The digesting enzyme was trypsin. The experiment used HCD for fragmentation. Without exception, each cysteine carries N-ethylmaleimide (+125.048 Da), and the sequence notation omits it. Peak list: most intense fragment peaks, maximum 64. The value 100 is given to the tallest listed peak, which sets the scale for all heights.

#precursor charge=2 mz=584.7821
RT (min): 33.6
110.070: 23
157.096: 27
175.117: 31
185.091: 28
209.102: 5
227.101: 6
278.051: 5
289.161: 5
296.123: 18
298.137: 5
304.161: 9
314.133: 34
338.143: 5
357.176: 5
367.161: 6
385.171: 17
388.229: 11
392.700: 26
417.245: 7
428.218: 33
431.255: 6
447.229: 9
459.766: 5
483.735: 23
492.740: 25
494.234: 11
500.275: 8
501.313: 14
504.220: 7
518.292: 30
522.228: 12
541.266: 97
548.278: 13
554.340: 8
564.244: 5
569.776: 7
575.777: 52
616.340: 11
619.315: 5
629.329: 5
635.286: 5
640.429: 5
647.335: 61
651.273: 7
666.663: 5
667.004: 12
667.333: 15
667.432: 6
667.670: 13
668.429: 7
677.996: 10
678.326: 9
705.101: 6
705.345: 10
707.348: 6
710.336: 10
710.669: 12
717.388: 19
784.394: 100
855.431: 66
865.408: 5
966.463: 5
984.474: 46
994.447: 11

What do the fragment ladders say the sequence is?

The 2+ precursor at m/z 584.7821 corresponds to a neutral mass of 1167.550 Da.

y ions, from the C-terminus, starting at water plus a proton (19.018):
y1 175.117: +156.099 = R
y2 304.161: +129.044 = E
y3 417.245: +113.084 = L/I
y4 518.292: +101.047 = T
y5 647.335: +129.043 = E
y6 784.394: +137.059 = H
y7 855.431: +71.037 = A
y8 984.474: +129.043 = E
The last y ion falls 184.08 short of MH+, which corresponds to possibly P + S (order not shown)

b ions, from the N-terminus, starting at a proton (1.007):
b2 185.091: +184.084 = possibly P + S (order not shown)
b3 314.133: +129.042 = E
b4 385.171: +71.038 = A
b5 522.228: +137.057 = H
b6 651.273: +129.045 = E
b8 865.408: +214.135 = possibly L/I + T (order not shown)
b9 994.447: +129.039 = E
The whole peptide (MH+ - H2O) lies 156.10 above the last b ion, matching R

These steps get as far as <gap 184.084>EAHETLER, leaving the gaps open. Read L as L or I.

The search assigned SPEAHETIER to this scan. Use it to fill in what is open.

SP weighs 184.085, for the gap of 184.084.
Calculated mass 1167.552 Da; observed 1167.550 Da.

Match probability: 99%
Matched peaks:
- 784.394: y6
- 541.266: y9^2
- 855.431: y7
- 647.335: y5
- 575.777: precursor-H2O^2
- 984.474: y8
- 314.133: b3
- 428.218: y7^2
- 175.117: y1
- 518.292: y4
- 185.091: b2
- 157.096: a2
- 392.700: y6^2
- 492.740: y8^2
- 483.735: y8-H2O^2
- 110.070: imm. H
- 296.123: b3-H2O
- 385.171: b4
- 522.228: b5
- 494.234: a5
- 994.447: b9
- 304.161: y2
- 651.273: b6
- 504.220: b5-H2O
- 417.245: y3
- 227.101: int(PE)
- 367.161: b4-H2O
- 209.102: int(AH)
- 357.176: a4
- 564.244: int(PEAHE)
- 629.329: y5-H2O
- 298.137: int(PEA)
- 966.463: y8-H2O
- 338.143: int(EAH)
- 865.408: b8